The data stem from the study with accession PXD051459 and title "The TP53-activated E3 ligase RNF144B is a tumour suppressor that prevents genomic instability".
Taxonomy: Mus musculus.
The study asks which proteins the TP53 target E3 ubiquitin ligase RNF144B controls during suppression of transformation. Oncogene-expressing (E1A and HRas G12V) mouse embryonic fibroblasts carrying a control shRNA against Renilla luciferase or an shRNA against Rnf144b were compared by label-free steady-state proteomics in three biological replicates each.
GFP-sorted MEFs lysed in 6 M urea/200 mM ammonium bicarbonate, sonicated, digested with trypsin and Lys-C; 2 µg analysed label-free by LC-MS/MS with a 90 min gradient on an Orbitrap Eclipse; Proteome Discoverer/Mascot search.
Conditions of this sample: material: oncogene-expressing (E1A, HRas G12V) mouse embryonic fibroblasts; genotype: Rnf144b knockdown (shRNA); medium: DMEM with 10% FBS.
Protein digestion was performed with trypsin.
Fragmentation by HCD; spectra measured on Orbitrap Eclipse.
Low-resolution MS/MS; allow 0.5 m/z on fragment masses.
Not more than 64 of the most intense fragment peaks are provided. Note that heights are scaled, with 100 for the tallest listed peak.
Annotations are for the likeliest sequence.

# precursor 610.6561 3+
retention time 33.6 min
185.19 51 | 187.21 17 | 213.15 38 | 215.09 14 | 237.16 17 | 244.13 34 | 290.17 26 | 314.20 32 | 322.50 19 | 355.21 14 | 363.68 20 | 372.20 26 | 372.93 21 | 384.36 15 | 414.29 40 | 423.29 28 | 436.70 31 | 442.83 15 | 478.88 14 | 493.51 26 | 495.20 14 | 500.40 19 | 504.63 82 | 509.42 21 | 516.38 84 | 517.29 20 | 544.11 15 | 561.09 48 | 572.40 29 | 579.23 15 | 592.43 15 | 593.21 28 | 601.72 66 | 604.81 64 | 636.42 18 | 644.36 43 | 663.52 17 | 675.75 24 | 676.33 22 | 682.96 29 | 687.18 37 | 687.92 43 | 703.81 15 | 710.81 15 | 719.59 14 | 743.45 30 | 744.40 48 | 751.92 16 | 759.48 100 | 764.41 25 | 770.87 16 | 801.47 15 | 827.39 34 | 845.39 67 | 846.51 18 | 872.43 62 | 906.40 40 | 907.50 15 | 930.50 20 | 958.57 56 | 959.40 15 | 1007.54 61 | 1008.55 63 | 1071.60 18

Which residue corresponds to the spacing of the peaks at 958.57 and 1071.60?
Subtraction gives 113.03, which matches the residue mass of leucine or isoleucine (L/I) (113.08).

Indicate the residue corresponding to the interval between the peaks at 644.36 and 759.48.
Gap 115.12: aspartate (D), residue mass 115.03.

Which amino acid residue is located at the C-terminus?
It is arginine (R).

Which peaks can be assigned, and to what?
290.17 is y2 +DR, 516.38 is y4 +PE, 644.36 is y5 +K, 759.48 is y6 +D, 872.43 is y7 +L, 493.51 is y8^2+ +I, 544.11 is y9^2+ +T, 579.23 is y10^2+ +A, 572.40 is b5, 744.40 is b7 +TA, 372.93 is b7^2+, 845.39 is b8 +T, 423.29 is b8^2+, 958.57 is b9 +I, 1071.60 is b10 +L, 770.87 is b14^2+, 604.81 is precursor-18^3+, 517.29 is y4 isotope, 846.51 is b8 isotope, 959.40 is b9 isotope

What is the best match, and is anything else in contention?
RLC(+57.02)AATATILDKPEDR [very strong]

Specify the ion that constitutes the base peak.
m/z: 759.48 | Ion: y6 | Description: the last 6 residues (DKPEDR), charge 1+

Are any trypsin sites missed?
Uncut after R1; total 1.

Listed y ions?
y2, y4, y5, y6, y7, y8, y9 and y10.